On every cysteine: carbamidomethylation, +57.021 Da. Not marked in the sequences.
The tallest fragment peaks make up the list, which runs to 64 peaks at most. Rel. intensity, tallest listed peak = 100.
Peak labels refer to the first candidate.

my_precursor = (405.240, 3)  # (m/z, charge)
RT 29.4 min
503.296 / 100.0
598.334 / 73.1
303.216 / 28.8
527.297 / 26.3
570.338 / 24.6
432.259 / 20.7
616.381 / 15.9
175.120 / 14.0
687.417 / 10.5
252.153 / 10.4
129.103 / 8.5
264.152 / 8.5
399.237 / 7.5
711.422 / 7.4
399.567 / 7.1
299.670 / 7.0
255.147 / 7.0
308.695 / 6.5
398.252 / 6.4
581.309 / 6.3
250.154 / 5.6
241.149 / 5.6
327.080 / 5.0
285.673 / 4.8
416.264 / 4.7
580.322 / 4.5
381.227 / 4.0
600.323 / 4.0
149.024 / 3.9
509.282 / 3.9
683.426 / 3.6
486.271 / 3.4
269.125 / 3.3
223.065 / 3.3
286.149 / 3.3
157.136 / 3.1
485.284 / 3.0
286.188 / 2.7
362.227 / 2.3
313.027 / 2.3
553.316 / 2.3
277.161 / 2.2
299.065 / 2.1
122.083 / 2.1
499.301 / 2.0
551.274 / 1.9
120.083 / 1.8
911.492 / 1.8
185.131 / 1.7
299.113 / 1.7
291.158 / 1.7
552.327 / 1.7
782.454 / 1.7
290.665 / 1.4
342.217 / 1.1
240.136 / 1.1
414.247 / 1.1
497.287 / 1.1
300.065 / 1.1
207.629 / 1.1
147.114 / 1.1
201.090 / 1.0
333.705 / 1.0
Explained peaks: 175.12 y1 | 303.22 y2 | 432.26 y3 | 503.30 y4 | 252.15 y4^2 | 616.38 y5 | 308.70 y5^2 | 687.42 y6 | 362.23 y9^3 | 286.15 b2 | 399.24 b3 | 527.30 b4 | 264.15 b4^2 | 598.33 b5 | 299.67 b5^2 | 711.42 b6 | 782.45 b7 | 911.49 b8 | 286.19 y2-NH3 | 414.25 y3-H2O | 207.63 y3-H2O^2 | 485.28 y4-H2O | 486.27 y4-NH3 | 269.13 b2-NH3 | 381.23 b3-H2O | 509.28 b4-H2O | 255.15 b4-H2O^2 | 580.32 b5-H2O | 581.31 b5-NH3 | 290.67 b5-H2O^2 | 291.16 b5-NH3^2 | 499.30 a4 | 570.34 a5 | 683.43 a6 | 399.57 precursor-NH3^3 | 157.14 int. AI-CO | 185.13 int. AI | 201.09 int. AE | 398.25 int. RLQ
ID: ERLQAIAEKR
Probability correct: 0.99
Mods: none
Calculated monoisotopic mass: 1212.6939 Da
Cleavages seen: 9 of 9
Observed mass: 1212.698 Da
Order taken from the database: none

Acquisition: Taxon: Homo sapiens. Cleavage enzyme: trypsin. The fragments were produced by HCD.